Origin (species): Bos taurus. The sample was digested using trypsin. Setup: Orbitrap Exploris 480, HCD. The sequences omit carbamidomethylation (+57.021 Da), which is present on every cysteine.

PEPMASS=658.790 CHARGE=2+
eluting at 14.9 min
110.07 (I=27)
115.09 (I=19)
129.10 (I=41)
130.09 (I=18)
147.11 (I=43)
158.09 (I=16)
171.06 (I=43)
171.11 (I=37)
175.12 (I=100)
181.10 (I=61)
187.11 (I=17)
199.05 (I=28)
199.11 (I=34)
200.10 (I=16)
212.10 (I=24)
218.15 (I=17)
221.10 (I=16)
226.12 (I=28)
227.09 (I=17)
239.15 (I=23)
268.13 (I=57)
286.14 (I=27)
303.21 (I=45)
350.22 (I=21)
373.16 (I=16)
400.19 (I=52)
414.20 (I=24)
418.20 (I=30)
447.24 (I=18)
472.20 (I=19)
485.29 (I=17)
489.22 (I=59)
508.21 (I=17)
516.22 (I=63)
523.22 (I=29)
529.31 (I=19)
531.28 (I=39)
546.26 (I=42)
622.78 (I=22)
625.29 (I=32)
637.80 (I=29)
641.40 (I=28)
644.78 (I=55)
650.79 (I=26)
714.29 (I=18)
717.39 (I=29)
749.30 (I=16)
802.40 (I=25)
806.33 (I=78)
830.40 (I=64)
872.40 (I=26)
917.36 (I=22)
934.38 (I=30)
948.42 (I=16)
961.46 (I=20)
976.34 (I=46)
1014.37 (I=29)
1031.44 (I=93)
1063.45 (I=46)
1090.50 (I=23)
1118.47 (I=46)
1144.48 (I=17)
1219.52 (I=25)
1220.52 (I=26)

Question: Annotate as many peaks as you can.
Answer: 175.12 y1 +R, 418.20 y3 +QD, 749.30 y6 +TDD, 806.33 y7 +G, 934.38 y8 +Q, 1031.44 y9 +P, 516.22 y9²⁺, 1118.47 y10 +S, 1219.52 y11 +T, 199.11 b2 +PT, 286.14 b3 +S, 158.09 y1-NH3, 400.19 y3-H2O, 917.36 y8-NH3, 181.10 b2-H2O, 268.13 b3-H2O, 171.11 a2, 414.20 TSPQ internal, 1220.52 y11+i

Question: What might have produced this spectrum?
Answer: PTSPQGTDDQDR (prob. 99%)

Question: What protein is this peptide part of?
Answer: Cyclic nucleotide-gated channel beta-1 (CNGB1, Q28181), residues 655 to 666; number of other genes with the same peptide: 1.

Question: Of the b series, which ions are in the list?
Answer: b2 and b3.

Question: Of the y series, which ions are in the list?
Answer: y1, y3, y6, y7, y8, y9, y10 and y11.

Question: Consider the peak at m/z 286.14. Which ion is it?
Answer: The identity of the m/z 286.14 peak is b3: the first 3 residues (PTS), charge 1+.